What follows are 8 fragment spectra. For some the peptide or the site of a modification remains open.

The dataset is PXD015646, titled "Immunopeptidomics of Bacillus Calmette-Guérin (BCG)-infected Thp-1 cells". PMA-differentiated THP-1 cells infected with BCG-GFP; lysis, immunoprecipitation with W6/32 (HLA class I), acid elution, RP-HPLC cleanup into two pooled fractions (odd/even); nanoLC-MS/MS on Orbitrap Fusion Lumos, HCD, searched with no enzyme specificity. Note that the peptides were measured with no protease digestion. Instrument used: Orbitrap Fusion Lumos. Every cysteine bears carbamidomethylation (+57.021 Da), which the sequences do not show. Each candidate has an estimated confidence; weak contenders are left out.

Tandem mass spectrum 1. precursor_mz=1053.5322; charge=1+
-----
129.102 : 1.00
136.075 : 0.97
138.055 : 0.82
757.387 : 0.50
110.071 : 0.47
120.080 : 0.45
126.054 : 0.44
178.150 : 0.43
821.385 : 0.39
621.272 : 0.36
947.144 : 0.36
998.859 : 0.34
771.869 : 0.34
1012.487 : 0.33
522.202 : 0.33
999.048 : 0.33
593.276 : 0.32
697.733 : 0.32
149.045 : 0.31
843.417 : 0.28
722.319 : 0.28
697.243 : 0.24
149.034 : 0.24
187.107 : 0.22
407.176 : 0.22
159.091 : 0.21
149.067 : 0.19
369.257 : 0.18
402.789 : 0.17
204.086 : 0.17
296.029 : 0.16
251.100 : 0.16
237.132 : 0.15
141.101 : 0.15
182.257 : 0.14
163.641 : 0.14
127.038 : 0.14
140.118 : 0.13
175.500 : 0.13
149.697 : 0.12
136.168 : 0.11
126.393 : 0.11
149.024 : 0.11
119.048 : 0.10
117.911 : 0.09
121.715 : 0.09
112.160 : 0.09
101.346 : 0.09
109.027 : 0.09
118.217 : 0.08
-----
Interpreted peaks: 407.176: b3 | 522.202: b4 | 593.276: a5 | 621.272: b5 | 722.319: b6 | 757.387: b7-CH4SO | 821.385: b7
Interpretation: KMM[+15.9949]DVTVTI
Conf.: more likely than not
Could also be: KM[+15.9949]MDVTVTI (less likely)
The doubt is over which residue is modified.

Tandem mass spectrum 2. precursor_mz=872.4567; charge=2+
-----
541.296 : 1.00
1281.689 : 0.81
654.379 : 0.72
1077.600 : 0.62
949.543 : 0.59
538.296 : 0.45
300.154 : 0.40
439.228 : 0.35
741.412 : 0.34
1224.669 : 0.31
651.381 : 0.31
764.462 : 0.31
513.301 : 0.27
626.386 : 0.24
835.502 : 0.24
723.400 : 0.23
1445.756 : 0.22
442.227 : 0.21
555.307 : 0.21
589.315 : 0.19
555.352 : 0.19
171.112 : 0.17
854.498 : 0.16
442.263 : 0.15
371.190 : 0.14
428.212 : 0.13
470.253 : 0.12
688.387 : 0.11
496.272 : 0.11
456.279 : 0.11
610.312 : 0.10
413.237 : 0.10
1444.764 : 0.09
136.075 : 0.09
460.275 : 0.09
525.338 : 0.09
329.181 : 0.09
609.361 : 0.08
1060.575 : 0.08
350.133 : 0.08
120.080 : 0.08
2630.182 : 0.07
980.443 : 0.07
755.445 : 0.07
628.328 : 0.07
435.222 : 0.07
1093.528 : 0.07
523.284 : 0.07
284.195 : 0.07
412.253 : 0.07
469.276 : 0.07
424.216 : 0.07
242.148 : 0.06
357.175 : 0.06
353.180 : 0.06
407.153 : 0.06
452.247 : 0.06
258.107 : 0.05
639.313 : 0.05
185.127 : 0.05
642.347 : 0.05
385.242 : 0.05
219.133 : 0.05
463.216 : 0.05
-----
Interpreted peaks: 120.080: immonium F | 136.075: immonium Y | 171.112: b2 | 185.127: int. AL | 300.154: b3 | 350.133: int. GEY | 407.153: int. GEYG | 412.253: int. NALI | 435.222: a4 | 439.228: y3 | 463.216: b4 | 538.296: y4 | 651.381: y5 | 764.462: y6 | 835.502: y7 | 949.543: y8 | 980.443: b9 | 1060.575: y9-NH3 | 1077.600: y9 | 1093.528: b10 | 1224.669: y10 | 1281.689: y11 | 1444.764: y12
Interpretation: LGEYGFQNALIVRYT
Conf.: almost certain
Share of listed intensity explained: 46%
Bond coverage: 11 of 14
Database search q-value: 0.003
From protein: Albumin (ALB, P02769)
Position in protein: 421-435

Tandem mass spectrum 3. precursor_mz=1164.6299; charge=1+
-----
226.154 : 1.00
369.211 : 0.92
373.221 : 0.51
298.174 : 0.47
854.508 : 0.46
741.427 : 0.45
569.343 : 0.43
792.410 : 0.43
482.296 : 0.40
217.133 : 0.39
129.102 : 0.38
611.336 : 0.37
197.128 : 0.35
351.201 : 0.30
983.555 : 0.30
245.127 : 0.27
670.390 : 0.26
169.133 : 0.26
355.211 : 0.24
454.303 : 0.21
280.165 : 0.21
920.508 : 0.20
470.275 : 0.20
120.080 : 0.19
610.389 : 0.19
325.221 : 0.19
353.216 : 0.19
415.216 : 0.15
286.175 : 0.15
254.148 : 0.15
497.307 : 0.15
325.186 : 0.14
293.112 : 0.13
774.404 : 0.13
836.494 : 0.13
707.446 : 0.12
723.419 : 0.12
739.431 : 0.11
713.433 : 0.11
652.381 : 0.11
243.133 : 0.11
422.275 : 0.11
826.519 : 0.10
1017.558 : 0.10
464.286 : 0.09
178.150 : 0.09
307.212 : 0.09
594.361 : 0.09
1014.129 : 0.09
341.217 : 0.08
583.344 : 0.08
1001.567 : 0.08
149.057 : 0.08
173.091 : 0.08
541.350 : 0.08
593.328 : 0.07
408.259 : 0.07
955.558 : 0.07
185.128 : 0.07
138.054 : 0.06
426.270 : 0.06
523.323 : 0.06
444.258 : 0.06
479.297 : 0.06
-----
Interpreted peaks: 120.080: immonium F | 217.133: a2 | 245.127: b2 | 280.165: int. PVT-H2O | 286.175: int. TAL | 293.112: y2-H2O | 298.174: int. PVT | 325.221: int. KPV | 369.211: int. PVTA | 373.221: b3 | 415.216: int. TALE | 422.275: int. PKPV | 426.270: int. KPVT | 470.275: b4 | 482.296: int. PVTAL | 523.323: int. PKPVT | 541.350: a5 | 569.343: b5 | 594.361: int. PKPVTA | 611.336: int. PVTALE | 652.381: b6-H2O | 670.390: b6 | 713.433: a7 | 723.419: b7-H2O | 741.427: b7 | 774.404: y7-H2O | 792.410: y7 | 826.519: a8 | 836.494: b8-H2O | 854.508: b8 | 920.508: y8 | 955.558: a9 | 983.555: b9 | 1017.558: y9
Interpretation: FPKPVTALEY
Conf.: almost certain
Share of listed intensity explained: 62%
Bond coverage: 9 of 9
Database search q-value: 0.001
From protein: Sodium/potassium-transporting ATPase subunit beta-3 (ATP1B3, P54709)
Position in protein: 84-93

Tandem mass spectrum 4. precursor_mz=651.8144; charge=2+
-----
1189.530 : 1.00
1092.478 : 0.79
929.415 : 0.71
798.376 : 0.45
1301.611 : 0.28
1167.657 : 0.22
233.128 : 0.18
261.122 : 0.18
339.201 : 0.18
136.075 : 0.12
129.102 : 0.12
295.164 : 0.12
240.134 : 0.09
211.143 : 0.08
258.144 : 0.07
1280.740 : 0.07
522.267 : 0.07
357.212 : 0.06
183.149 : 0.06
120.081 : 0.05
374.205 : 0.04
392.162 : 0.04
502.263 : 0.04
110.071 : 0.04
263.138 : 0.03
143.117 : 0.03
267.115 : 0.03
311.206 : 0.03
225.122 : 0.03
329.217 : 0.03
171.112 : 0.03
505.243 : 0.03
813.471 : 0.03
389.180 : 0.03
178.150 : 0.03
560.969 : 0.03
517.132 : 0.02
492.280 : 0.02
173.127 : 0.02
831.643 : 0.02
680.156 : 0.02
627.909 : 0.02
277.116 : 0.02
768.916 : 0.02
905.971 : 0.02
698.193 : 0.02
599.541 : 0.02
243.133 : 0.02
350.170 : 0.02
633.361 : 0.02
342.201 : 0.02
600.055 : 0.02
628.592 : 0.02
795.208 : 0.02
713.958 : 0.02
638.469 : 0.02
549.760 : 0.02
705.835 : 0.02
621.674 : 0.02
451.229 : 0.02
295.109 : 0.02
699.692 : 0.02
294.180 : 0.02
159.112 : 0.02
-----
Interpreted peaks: 120.081: immonium F | 136.075: immonium Y | 183.149: a2 | 211.143: b2 | 233.128: int. PY-CO | 261.122: int. PY | 267.115: int. YM-CO | 277.116: y2-H2O | 295.109: int. YM | 374.205: b3 | 392.162: int. PYM | 451.229: y3 | 505.243: b4 | 522.267: y4 | 798.376: y6 | 929.415: y7 | 1092.478: y8 | 1189.530: y9
Interpretation: IPYMFEAREF
Conf.: almost certain
Share of listed intensity explained: 65%
Bond coverage: 6 of 9
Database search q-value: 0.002
From protein: Staphylococcal nuclease domain-containing protein 1 (SND1, Q7KZF4)
Position in protein: 396-405

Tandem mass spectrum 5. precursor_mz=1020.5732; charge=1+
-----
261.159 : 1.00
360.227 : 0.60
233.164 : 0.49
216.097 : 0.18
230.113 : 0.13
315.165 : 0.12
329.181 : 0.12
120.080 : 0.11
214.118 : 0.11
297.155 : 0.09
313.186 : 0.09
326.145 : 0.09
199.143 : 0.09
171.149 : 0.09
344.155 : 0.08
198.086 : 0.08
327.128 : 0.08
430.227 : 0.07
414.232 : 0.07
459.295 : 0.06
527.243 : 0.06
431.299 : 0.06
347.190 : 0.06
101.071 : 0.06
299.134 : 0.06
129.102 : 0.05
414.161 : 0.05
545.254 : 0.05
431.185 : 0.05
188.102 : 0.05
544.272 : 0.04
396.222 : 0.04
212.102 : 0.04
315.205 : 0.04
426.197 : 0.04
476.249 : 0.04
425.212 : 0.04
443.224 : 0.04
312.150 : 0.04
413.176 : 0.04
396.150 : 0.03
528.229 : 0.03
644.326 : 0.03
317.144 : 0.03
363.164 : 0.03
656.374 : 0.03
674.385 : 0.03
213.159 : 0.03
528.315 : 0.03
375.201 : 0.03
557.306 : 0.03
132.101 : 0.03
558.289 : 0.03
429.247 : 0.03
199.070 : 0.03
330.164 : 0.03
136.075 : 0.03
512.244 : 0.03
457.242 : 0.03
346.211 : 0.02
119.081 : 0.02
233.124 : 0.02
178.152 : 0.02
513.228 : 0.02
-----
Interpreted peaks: 101.071: immonium Q | 120.080: immonium F | 132.101: y1 | 171.149: int. VV-CO | 188.102: int. NT-CO | 198.086: int. NT-H2O | 199.143: int. VV | 212.102: int. TQ-H2O | 213.159: int. IV | 214.118: int. VN | 216.097: int. NT | 230.113: int. TQ | 233.164: a2 | 261.159: b2 | 297.155: int. VNT-H2O | 299.134: int. TQS-H2O | 313.186: int. VVN | 315.165: int. VNT | 317.144: int. TQS | 326.145: int. NTQ-H2O | 329.181: y3-H2O | 344.155: int. NTQ | 347.190: y3 | 360.227: b3 | 414.232: int. VVNT | 430.227: y4-H2O | 431.185: int. NTQS | 431.299: a4 | 443.224: int. VNTQ | 459.295: b4 | 544.272: y5-H2O | 545.254: y5-NH3 | 644.326: y6-NH3 | 656.374: b6-H2O | 674.385: b6
Interpretation: FIVVNTQSL
Conf.: almost certain
Share of listed intensity explained: 81%
Bond coverage: 5 of 8
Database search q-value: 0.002
From protein: Ligand-dependent nuclear receptor-interacting factor 1 (LRIF1, Q5T3J3)
Position in protein: 162-170

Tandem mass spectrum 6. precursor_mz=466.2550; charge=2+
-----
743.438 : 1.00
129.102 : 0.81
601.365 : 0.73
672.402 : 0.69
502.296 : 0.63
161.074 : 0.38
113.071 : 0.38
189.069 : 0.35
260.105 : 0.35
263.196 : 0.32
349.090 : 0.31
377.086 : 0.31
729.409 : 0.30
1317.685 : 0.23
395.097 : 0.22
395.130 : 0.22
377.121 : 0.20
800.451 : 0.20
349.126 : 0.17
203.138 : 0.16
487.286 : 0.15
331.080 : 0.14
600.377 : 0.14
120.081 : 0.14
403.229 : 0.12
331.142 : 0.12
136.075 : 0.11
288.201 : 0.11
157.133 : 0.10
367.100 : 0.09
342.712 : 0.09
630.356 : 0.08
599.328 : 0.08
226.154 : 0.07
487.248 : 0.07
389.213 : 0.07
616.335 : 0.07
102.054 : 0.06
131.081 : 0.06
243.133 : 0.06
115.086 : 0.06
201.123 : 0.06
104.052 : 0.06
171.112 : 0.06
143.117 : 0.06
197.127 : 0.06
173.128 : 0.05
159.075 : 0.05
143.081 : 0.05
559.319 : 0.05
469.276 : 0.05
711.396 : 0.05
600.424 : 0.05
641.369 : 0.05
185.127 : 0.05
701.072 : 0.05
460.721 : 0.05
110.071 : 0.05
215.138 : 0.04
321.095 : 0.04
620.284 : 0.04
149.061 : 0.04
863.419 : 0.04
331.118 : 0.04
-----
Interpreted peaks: 104.052: immonium M | 115.086: int. AA-CO | 143.081: int. AA | 143.117: int. AV-CO | 161.074: a2 | 171.112: int. AV | 189.069: b2 | 260.105: b3 | 288.201: y2 | 331.142: b4 | 403.229: y3 | 502.296: y4 | 601.365: y5 | 672.402: y6 | 743.438: y7
Interpretation: GMAAVVDRI
Conf.: almost certain
Share of listed intensity explained: 43%
Bond coverage: 6 of 8
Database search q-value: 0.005
From protein: Hexokinase-2 (HK2, P52789)
Position in protein: 837-845

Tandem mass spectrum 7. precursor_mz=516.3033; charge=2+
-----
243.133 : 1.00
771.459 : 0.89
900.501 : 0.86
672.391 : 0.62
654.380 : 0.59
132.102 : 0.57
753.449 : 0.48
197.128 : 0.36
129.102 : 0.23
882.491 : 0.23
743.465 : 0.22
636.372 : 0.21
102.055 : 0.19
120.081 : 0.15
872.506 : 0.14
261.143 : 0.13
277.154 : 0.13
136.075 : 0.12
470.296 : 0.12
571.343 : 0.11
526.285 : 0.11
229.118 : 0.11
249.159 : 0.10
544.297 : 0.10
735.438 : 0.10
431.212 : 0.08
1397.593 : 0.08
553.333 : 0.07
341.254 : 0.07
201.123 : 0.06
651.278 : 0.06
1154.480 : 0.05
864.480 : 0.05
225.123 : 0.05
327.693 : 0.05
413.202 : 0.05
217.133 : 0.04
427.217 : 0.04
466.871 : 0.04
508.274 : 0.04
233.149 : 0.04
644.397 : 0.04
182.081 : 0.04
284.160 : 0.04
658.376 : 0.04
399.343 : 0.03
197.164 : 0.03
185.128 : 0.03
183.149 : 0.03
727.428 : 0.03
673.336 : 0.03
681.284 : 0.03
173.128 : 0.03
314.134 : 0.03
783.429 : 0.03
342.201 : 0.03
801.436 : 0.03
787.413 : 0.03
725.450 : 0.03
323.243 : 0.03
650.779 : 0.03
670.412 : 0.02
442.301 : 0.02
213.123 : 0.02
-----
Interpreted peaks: 102.055: immonium E | 132.102: y1 | 173.128: int. TV-CO | 201.123: int. TV | 229.118: int. VE | 243.133: y2-H2O | 261.143: y2 | 323.243: b3-H2O | 327.693: b6-H2O²⁺ | 341.254: b3 | 342.201: y3-H2O | 431.212: int. ETTV | 442.301: a4 | 470.296: b4 | 544.297: y5-H2O | 553.333: b5-H2O | 571.343: b5 | 644.397: a6 | 654.380: b6-H2O | 672.391: b6 | 673.336: y6-H2O | 743.465: a7 | 753.449: b7-H2O | 771.459: b7 | 872.506: a8 | 882.491: b8-H2O | 900.501: b8
Interpretation: KVLETTVEI
Conf.: almost certain
Share of listed intensity explained: 73%
Bond coverage: 6 of 8
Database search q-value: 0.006
From protein: Vacuolar protein sorting-associated protein 35 (VPS35, Q96QK1)
Position in protein: 371-379

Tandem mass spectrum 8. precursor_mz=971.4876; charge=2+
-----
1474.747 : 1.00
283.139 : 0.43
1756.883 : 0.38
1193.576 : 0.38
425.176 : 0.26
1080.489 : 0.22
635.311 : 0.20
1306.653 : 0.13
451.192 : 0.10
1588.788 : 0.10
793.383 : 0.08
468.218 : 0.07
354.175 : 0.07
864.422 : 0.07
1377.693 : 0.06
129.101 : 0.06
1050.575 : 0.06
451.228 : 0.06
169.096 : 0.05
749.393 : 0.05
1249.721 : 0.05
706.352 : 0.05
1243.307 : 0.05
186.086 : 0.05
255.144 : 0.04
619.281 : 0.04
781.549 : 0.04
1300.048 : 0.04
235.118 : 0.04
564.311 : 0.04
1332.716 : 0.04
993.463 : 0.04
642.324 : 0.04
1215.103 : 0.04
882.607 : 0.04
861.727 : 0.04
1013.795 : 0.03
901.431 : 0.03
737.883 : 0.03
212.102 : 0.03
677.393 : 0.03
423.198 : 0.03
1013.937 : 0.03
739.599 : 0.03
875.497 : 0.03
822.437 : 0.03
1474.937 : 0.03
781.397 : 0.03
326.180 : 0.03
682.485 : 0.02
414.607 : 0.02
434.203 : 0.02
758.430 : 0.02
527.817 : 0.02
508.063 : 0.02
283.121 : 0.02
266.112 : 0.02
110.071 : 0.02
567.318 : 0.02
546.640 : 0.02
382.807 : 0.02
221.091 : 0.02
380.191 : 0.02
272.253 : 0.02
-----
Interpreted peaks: 110.071: immonium H | 169.096: int. PA | 186.086: b2 | 212.102: int. NP | 235.118: int. PH | 255.144: a3 | 266.112: b3-NH3 | 283.139: b3 | 326.180: a4 | 354.175: b4 | 380.191: int. PANP | 425.176: y4 | 451.192: b5-NH3 | 451.228: int. PANPA | 468.218: b5 | 564.311: int. PANPAI | 619.281: b7-NH3 | 635.311: y6 | 706.352: y7 | 737.883: y15²⁺ | 749.393: b8 | 793.383: y8 | 864.422: y9 | 993.463: y10 | 1080.489: y11 | 1193.576: y12 | 1306.653: y13 | 1377.693: y14 | 1474.747: y15 | 1588.788: y16 | 1756.883: y18
Interpretation: ANPANPAILSEASAPIPHDG
Conf.: almost certain
Share of listed intensity explained: 80%
Bond coverage: 14 of 19
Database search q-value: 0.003
From protein: Syntenin-1 (SDCBP, O00560)
Position in protein: 24-43